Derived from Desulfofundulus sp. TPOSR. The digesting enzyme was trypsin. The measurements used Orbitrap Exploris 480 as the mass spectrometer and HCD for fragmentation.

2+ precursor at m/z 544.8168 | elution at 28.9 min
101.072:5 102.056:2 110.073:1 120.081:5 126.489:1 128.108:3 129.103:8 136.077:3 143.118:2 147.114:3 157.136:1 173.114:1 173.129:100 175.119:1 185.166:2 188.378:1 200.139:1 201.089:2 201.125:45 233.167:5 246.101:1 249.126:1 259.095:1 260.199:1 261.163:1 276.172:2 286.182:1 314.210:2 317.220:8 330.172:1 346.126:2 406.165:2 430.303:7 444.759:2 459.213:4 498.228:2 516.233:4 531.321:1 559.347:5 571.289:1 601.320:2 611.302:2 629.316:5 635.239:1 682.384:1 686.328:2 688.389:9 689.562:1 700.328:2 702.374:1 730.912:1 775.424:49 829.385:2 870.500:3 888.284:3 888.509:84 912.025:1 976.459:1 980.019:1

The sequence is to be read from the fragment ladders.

Taking the precursor at m/z 544.8168 with its charge of 2+, we get a neutral mass of 1087.619 Da.

y series, read from the C-terminus, beginning at water plus a proton (19.018):
y1 147.114: +128.096 = K
y2 260.199: +113.085 = L/I
y3 317.220: +57.021 = G
y4 430.303: +113.083 = L/I
y5 559.347: +129.044 = E
y6 688.389: +129.042 = E
y7 775.424: +87.035 = S
y8 888.509: +113.085 = L/I
Remainder from the last y ion to MH+: 200.12 = tentatively L/I + S, or T + V, order unknown

b ladder, starting at 1.007 for a proton, read from the N-terminus:
b2 201.125: +200.118 = tentatively L/I + S, or T + V, order unknown
b3 314.210: +113.085 = L/I

That gives {200.118}LSEELGLK; these steps do not settle the rest. Read L as L or I.

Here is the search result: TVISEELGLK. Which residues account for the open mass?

200.118 Da is TV, whose residues add up to 200.116.
The whole peptide comes to 1087.612 Da, against 1087.619 measured.

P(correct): 0.99
Peak assignments:
147.11  y1
260.20  y2
317.22  y3
430.30  y4
559.35  y5
688.39  y6
775.42  y7
888.51  y8
444.76  y8^2
201.13  b2
314.21  b3
129.10  y1-H2O
870.50  y8-H2O
173.13  a2
259.10  internal EE
346.13  internal SEE
459.21  internal ISEE
102.06  imm E